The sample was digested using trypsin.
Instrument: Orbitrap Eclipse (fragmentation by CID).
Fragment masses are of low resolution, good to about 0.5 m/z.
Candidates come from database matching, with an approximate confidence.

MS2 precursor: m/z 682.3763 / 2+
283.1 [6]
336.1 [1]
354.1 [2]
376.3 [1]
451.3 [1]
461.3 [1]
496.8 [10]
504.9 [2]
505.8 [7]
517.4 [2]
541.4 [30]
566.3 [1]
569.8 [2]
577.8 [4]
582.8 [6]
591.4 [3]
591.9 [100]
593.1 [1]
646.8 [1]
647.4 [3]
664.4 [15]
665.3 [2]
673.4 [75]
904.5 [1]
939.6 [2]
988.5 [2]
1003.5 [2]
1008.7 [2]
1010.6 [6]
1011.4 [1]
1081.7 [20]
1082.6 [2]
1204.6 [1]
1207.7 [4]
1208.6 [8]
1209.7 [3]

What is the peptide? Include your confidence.
(+304.21)-IVFSSTAATY - firm

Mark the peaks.
283.1: y2; 354.1: y3; 517.4: b2; 647.4: b3-17; 664.4: b3; 665.3: b3 13C; 673.4: prec-18^2; 939.6: b6; 1010.6: b7; 1011.4: b7 13C; 1081.7: b8; 1082.6: b8 13C